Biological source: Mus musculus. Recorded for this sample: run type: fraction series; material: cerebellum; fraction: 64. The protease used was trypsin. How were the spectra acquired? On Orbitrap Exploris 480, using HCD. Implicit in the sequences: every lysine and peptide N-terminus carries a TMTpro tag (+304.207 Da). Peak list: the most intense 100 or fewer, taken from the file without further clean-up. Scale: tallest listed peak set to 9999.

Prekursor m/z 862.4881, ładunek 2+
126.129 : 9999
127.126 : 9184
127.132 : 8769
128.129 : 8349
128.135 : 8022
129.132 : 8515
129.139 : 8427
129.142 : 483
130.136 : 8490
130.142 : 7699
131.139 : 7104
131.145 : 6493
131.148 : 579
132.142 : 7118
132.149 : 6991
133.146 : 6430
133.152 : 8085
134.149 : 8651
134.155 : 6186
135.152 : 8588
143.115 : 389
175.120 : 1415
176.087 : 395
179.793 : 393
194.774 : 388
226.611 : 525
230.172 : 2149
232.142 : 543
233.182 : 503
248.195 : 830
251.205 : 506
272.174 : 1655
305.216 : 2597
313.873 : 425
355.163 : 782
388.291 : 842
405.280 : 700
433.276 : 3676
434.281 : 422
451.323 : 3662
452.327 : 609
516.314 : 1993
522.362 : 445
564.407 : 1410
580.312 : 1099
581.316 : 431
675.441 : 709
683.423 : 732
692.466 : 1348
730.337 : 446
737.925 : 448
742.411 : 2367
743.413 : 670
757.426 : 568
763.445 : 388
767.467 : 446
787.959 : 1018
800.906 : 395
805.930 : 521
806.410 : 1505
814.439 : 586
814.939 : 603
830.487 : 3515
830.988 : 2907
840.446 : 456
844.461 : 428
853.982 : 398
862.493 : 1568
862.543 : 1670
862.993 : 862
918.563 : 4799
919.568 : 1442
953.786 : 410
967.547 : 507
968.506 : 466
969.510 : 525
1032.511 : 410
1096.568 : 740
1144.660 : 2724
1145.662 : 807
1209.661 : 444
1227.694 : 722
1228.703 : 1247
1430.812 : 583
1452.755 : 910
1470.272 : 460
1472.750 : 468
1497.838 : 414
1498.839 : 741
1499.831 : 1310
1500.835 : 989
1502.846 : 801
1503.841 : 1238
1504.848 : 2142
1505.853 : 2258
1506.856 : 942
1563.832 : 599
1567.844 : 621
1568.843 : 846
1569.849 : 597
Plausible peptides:
1. QM(ox)PEPEQLK (prob. 99%)
Modifications: oxidation on M2; Elemental formula: C63[13C]14H128N14[15N]4O23S; Precursor error: +8.4 ppm; Cleavages seen: 6 of 8; Protein match: Protein diaphanous homolog 1 (Diaph1, O08808); Residues: 880-888; Species: Mus musculus; Residues the ladder does not order: P3-E4, P5-E6
Annotated peaks:
- 126.129: tag reporter
- 127.126: tag reporter
- 127.132: tag reporter
- 128.129: tag reporter
- 128.135: tag reporter
- 129.132: tag reporter
- 129.139: tag reporter
- 129.142: tag reporter
- 130.136: tag reporter
- 130.142: tag reporter
- 131.139: tag reporter
- 131.145: tag reporter
- 131.148: tag reporter
- 132.142: tag reporter
- 132.149: tag reporter
- 133.146: tag reporter
- 133.152: tag reporter
- 134.149: tag reporter
- 134.155: tag reporter
- 135.152: tag reporter
- 305.216: intact tag
- 355.163: int(PEQ)
- 405.280: a_1
- 433.276: b_1
- 434.281: b_1 M+1
- 451.323: y_1
- 452.327: y_1 M+1
- 516.314: b_2-CH4SO
- 564.407: y_2
- 580.312: b_2
- 581.316: b_2 M+1
- 675.441: y_3-NH3
- 692.466: y_3
- 742.411: b_4-CH4SO
- 743.413: b_4-CH4SO M+1
- 806.410: b_4
- 830.487: precursor-CH4SO²⁺
- 830.988: precursor-CH4SO²⁺ M+1
- 918.563: y_5
- 919.568: y_5 M+1
- 968.506: b_6-CH4SO
- 969.510: b_6-CH4SO M+1
- 1032.511: b_6
- 1096.568: b_7-CH4SO
- 1144.660: y_7
- 1145.662: y_7 M+1
- 1227.694: y_8-CH4SO